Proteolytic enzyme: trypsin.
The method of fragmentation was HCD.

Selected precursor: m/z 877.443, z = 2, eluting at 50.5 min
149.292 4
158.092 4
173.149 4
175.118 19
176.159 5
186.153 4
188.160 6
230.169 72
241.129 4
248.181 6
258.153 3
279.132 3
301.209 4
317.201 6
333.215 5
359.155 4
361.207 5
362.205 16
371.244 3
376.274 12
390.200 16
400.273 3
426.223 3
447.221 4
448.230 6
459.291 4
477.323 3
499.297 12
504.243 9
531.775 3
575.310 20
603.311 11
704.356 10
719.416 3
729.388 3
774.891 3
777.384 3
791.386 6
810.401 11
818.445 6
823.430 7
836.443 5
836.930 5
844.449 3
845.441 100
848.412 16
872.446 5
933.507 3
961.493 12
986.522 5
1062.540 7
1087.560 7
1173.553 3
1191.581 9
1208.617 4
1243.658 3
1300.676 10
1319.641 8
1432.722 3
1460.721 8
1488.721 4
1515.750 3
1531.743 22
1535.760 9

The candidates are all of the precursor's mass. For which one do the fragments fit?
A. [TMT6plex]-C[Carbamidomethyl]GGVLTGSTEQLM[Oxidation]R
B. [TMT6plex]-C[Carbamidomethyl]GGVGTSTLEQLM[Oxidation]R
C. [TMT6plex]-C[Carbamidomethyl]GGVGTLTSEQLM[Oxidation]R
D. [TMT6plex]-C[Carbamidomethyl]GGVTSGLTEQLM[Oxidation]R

D, sequence [TMT6plex]-C[Carbamidomethyl]GGVTSGLTEQLM[Oxidation]R. Count the b and y ions that match: 10 for A, 10 for B, 9 for C and 13 for D.

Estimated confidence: almost certain, 99%
Interpreted peaks:
y(1)-NH3: 158.092
y(1): 175.118
whole tag: 230.169
y(2)-CH4SO: 258.153
int TEQ: 359.155
a(1): 362.205
b(1): 390.200
b(2): 447.221
y(4)-CH4SO: 499.297
b(3): 504.243
b(4): 603.311
b(5): 704.356
y(6)-CH4SO: 729.388
b(6): 791.386
parent-CH4SO 2+: 845.441
b(7): 848.412
b(8): 961.493
y(9)-CH4SO: 986.522
b(9): 1062.540
b(10): 1191.581
y(12)-CH4SO: 1243.658
y(13)-CH4SO: 1300.676
b(11): 1319.641
b(12): 1432.722